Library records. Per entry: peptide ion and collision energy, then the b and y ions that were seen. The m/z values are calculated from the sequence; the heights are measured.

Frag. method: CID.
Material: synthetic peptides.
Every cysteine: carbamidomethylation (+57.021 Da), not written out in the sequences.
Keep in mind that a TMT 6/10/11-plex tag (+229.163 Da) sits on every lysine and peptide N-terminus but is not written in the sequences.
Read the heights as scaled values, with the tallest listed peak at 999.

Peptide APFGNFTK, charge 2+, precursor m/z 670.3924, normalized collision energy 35
[301.207,430] (b1)
[376.276,140] (y1)
[398.260,20] (b2)
[477.323,170] (y2)
[520.292,200] (y7^2)
[545.328,50] (b3)
[602.350,40] (b4)
[624.392,120] (y3)
[716.393,70] (b5)
[738.435,70] (y4)
[795.456,190] (y5)
[863.461,60] (b6)
[942.525,60] (y6)
[964.509,50] (b7)
[1039.577,999] (y7)

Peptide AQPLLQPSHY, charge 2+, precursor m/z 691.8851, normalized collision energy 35
[301.207,80] (b1)
[319.140,160] (y2)
[406.172,30] (y3)
[429.266,140] (b2)
[503.225,450] (y4)
[601.348,150] (b9^2)
[631.283,20] (y5)
[639.403,120] (b4)
[744.367,30] (y6)
[752.487,250] (b5)
[880.545,999] (b6)
[954.504,70] (y8)
[1064.630,220] (b8)

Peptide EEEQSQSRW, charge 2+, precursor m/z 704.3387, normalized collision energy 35
[205.097,10] (y1)
[359.213,220] (b1)
[361.198,20] (y2)
[396.193,10] (y6^2)
[448.230,60] (y3)
[460.715,90] (y7^2)
[488.255,370] (b2)
[576.289,70] (y4)
[602.294,999] (b8^2)
[617.298,569] (b3)
[663.321,160] (y5)
[745.357,430] (b4)
[791.379,440] (y6)
[832.389,230] (b5)
[920.422,400] (y7)
[960.447,350] (b6)
[1047.479,190] (b7)
[1049.465,340] (y8)

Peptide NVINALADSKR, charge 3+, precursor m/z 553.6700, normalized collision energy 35
[175.119,70] (y1)
[266.692,10] (y2^2)
[310.208,999] (y3^2)
[344.213,110] (b1)
[367.722,70] (y4^2)
[403.240,20] (y5^2)
[443.282,200] (b2)
[459.782,20] (y6^2)
[495.301,60] (y7^2)
[556.366,30] (b3)
[608.864,210] (y9^2)
[619.409,50] (y3)
[658.398,150] (y10^2)
[670.409,160] (b4)
[734.436,60] (y4)
[741.446,240] (b5)
[742.945,370] (b10^2)
[805.473,40] (y5)
[854.530,80] (b6)
[918.557,20] (y6)
[925.567,50] (b7)
[989.594,10] (y7)
[1040.594,360] (b8)
[1103.637,10] (y8)